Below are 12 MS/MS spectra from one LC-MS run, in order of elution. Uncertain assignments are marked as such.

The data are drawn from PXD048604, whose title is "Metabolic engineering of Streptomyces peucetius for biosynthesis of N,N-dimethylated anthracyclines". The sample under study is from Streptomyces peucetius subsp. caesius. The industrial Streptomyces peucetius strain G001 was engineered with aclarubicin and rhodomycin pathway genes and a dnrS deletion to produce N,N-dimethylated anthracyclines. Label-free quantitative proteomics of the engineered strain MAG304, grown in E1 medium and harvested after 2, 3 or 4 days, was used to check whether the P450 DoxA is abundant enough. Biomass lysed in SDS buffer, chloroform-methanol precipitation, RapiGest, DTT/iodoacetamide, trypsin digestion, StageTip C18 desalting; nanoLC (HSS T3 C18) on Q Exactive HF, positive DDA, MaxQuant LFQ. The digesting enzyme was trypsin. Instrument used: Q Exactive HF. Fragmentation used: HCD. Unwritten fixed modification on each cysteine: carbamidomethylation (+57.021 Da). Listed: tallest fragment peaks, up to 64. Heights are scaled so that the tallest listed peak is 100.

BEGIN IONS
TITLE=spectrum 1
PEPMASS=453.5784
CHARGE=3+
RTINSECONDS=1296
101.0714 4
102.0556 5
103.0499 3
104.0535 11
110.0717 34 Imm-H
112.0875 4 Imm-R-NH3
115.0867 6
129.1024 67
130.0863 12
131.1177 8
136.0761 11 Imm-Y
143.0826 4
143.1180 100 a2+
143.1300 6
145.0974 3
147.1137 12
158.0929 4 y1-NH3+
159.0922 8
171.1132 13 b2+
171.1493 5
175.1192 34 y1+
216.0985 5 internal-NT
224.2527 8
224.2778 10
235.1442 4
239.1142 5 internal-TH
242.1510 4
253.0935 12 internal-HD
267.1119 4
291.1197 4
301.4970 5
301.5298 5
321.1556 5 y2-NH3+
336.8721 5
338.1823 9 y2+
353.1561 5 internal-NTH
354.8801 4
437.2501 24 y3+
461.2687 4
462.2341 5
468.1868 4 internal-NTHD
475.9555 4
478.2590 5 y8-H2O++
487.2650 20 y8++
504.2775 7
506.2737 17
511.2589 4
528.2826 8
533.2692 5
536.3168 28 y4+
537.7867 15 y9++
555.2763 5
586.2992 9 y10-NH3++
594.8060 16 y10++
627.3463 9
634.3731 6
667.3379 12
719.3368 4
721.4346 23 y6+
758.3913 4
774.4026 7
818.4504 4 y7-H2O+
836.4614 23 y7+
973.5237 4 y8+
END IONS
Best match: GLNTHDGKVVYR
P(correct): 99%
Calculated mass: 1357.7102 Da
Mass error: +2.3 ppm
Organism: Streptomyces peucetius

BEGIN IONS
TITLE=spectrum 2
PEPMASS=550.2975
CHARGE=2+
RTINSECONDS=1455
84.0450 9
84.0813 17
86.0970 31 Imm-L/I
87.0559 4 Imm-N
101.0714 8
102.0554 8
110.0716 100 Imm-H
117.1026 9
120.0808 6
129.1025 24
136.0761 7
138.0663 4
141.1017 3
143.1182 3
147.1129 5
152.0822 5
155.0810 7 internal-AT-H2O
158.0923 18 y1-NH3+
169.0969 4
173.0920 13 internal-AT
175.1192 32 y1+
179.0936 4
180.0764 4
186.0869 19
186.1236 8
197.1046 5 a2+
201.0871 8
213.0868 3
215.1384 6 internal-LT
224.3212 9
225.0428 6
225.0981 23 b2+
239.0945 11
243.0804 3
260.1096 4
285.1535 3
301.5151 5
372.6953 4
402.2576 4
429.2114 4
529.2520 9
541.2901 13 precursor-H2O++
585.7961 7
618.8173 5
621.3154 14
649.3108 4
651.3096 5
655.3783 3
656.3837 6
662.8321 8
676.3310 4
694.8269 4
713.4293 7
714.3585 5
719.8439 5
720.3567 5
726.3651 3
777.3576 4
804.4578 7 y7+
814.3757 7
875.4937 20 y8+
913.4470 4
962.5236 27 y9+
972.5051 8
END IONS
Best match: HSATNSLLTR
P(correct): 90%
Calculated mass: 1098.5782 Da
Mass error: +2.1 ppm
Organism: Streptomyces peucetius

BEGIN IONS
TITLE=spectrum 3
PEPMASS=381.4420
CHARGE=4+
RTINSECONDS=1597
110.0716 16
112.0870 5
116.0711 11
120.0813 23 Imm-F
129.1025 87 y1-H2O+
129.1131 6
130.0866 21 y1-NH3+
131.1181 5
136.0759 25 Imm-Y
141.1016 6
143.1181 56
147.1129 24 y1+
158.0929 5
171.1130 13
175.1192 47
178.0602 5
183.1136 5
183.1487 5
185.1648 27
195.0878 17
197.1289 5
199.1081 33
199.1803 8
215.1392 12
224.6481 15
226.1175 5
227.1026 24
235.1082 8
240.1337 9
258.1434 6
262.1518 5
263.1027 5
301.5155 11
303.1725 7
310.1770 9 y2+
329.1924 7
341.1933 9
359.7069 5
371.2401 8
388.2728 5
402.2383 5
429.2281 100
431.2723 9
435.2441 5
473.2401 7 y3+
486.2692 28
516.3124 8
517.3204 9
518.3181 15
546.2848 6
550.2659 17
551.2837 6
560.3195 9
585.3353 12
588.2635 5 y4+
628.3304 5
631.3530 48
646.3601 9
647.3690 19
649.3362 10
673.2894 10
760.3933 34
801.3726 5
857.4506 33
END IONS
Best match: STKDFVEKDYYK
P(correct): 90%
Calculated mass: 1521.7351 Da
Mass error: +2.5 ppm
Organism: Streptomyces peucetius

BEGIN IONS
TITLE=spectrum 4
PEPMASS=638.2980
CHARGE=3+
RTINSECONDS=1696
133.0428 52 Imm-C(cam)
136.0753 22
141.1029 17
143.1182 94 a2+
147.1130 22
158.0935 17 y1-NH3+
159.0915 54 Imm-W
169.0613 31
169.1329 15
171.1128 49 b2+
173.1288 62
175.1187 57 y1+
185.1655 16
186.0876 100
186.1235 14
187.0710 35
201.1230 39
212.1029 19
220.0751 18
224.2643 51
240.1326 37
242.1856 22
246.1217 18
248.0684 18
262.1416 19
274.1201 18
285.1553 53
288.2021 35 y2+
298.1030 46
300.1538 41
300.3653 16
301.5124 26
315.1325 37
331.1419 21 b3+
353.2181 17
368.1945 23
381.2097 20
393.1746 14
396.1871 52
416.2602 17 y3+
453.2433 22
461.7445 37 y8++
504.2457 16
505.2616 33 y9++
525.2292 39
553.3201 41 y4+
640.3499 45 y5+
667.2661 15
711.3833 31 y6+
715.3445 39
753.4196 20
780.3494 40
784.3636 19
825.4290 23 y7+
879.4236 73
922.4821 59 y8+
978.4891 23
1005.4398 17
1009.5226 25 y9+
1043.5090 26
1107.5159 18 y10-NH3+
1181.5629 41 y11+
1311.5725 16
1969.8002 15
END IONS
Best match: VACSWQGDSPNASHQLR
P(correct): 99%
Calculated mass: 1911.8646 Da
Mass error: +4.0 ppm

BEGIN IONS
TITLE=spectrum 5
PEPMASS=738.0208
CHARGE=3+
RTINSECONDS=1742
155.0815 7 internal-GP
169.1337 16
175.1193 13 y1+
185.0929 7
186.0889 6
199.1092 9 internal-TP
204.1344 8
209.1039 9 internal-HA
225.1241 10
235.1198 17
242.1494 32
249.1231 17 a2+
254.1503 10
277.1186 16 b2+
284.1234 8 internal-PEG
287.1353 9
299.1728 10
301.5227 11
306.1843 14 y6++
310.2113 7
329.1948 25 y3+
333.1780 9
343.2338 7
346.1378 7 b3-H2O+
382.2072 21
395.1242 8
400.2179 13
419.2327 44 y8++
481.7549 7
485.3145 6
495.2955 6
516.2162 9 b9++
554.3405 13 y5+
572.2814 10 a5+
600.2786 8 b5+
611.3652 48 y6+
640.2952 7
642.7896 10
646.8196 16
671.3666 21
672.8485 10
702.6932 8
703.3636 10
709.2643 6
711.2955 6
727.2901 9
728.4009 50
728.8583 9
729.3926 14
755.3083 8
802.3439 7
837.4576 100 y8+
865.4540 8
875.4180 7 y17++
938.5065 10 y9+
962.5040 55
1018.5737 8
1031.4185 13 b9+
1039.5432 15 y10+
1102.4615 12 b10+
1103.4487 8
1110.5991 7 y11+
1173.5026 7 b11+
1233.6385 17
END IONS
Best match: FESVHAMNDAATTPEGPKPGR
P(correct): 99%
Calculated mass: 2211.0379 Da
Mass error: +1.2 ppm
Organism: Streptomyces peucetius

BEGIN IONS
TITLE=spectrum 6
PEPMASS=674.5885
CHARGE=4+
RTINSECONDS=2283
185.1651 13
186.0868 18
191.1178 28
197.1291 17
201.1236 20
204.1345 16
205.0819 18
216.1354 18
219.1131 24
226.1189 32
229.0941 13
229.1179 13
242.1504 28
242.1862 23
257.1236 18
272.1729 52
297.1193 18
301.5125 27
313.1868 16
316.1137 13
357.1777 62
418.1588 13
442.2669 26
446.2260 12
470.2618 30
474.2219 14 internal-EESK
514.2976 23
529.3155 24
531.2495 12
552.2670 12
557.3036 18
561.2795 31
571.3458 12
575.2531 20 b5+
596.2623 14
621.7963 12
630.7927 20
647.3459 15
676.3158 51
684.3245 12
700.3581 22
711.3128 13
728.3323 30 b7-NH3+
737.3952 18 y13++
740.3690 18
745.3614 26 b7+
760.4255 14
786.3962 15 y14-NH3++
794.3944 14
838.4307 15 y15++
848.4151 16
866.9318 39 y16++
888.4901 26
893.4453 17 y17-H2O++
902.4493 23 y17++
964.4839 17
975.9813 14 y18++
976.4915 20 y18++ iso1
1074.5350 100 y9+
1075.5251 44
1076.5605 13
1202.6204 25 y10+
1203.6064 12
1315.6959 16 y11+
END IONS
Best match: FNQGQVAFAGSDSALKPEEVEESKK
P(correct): 90%
Calculated mass: 2694.3137 Da
Mass error: +4.2 ppm

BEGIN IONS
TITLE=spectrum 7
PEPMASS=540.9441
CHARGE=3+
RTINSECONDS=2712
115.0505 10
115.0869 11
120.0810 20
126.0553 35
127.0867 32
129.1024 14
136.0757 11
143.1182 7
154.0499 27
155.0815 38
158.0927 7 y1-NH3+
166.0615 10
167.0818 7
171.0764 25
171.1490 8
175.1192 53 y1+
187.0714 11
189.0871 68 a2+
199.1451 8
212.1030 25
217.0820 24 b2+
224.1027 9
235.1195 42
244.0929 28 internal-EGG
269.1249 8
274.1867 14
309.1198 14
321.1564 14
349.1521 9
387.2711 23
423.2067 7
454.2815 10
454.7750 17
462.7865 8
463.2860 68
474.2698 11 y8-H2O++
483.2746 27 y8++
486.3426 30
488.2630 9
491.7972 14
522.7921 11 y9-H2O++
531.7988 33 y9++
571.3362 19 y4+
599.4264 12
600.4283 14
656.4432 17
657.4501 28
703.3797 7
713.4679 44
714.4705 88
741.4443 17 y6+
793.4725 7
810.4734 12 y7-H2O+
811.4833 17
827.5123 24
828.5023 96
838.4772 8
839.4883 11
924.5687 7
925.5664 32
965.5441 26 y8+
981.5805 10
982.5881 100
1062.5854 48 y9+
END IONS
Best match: SEGGEVPHSGLPLWR
P(correct): 90%
Calculated mass: 1619.8056 Da
Mass error: +3.0 ppm

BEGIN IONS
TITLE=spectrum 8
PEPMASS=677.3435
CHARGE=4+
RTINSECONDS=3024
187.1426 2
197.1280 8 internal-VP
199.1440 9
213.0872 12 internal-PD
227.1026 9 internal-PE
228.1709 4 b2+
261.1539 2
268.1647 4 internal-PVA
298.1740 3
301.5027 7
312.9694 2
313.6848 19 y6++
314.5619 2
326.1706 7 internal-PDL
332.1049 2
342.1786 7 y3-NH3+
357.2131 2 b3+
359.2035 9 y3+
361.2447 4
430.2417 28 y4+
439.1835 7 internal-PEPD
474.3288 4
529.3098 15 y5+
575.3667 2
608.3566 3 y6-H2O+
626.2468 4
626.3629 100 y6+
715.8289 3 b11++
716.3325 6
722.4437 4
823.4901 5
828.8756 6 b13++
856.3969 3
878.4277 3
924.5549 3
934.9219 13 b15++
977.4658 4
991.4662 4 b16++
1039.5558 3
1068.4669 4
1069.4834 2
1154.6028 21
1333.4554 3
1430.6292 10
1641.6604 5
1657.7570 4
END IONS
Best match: VKEEAEDYRYFPEPDLVPVAPSR
P(correct): 90%
Calculated mass: 2705.3337 Da
Mass error: +4.1 ppm
Organism: Streptomyces peucetius
Looks chimeric with: VVDDTTFTITLK, 2+, precursor 676.87. Ions: b2+ 199.1440, y3+ 361.2447, y4+ 474.3288, y6+ 722.4437, y7+ 823.4901, y10+ 1154.6028

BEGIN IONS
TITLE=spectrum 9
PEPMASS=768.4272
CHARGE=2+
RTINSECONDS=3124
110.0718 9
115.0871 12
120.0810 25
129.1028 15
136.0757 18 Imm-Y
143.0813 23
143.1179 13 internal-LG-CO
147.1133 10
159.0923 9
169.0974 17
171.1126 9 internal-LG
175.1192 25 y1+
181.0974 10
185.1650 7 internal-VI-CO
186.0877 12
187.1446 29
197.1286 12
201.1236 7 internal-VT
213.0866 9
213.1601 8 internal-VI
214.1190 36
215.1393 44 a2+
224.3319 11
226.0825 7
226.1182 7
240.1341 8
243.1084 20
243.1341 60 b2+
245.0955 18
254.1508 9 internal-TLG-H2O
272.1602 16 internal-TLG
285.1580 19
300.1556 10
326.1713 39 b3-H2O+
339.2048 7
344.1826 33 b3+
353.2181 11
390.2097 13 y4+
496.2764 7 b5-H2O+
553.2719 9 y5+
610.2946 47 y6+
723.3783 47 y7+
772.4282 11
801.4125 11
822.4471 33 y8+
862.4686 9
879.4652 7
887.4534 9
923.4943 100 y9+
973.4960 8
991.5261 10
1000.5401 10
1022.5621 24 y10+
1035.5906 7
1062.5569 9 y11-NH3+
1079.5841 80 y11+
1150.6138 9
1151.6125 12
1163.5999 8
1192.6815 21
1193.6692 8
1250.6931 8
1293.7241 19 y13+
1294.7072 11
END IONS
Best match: LETLGVTVIGYGTGR
P(correct): 99%
Calculated mass: 1534.8355 Da
Mass error: +2.8 ppm

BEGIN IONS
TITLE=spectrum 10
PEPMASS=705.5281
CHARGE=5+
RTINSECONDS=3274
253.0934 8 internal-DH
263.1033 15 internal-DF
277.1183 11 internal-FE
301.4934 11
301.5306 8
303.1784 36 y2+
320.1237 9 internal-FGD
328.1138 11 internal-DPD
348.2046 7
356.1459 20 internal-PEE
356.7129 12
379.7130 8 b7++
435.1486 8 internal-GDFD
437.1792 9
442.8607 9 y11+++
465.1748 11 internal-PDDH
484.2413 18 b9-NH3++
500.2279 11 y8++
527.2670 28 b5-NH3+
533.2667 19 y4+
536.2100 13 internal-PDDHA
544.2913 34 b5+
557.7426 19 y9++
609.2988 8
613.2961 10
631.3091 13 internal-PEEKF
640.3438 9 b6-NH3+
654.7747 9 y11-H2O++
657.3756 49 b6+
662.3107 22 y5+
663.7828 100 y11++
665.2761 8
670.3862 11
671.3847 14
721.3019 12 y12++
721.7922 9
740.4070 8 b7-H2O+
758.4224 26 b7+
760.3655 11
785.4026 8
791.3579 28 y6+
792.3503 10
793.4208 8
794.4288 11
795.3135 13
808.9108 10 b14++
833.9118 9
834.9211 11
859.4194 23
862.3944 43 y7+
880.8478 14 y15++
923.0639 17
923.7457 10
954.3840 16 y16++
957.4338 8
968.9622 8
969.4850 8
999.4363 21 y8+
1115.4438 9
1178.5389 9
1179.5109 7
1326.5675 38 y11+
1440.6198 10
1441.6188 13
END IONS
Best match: KMGINLTPEEKFEVFGDFDPDDHAEETEQR
P(correct): 90%
Calculated mass: 3522.5885 Da
Mass error: +4.4 ppm

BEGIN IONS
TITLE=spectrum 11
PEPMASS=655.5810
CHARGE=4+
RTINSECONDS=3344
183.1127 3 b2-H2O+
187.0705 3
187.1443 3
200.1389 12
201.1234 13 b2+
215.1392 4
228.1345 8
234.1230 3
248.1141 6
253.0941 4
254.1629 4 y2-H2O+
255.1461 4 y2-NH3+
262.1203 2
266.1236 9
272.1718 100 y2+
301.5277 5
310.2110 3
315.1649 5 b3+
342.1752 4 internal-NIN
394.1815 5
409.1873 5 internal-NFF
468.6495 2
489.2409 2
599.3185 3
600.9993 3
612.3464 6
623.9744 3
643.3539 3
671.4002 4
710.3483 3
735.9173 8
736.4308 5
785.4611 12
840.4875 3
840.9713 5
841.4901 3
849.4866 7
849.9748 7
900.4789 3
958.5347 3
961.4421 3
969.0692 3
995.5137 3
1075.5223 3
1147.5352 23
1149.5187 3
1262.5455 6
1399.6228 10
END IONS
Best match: TVNINFFIHDPITGEQYSRDPR
P(correct): 60%

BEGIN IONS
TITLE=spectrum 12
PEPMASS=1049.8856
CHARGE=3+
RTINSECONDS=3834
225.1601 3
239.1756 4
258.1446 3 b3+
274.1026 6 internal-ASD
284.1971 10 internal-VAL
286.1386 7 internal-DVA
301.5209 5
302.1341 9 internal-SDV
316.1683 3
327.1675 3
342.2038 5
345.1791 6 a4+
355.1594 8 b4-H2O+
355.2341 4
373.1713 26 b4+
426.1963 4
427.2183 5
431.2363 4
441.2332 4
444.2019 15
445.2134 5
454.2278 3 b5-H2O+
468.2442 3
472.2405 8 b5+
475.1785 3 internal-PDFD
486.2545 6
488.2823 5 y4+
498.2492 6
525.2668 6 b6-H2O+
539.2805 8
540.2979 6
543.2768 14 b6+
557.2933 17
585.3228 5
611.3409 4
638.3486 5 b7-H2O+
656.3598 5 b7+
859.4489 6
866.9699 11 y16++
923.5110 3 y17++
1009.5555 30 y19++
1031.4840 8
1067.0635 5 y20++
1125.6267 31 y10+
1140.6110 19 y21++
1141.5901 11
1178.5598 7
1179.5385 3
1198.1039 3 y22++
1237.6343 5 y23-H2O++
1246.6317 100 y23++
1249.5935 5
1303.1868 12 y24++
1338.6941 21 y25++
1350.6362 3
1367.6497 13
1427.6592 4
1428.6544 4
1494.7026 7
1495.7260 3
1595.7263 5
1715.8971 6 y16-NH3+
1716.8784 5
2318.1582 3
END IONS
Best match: VASDVALPDFDATLPAAPRDPVALQELAER
P(correct): 90%
Calculated mass: 3146.6248 Da
Mass error: +3.2 ppm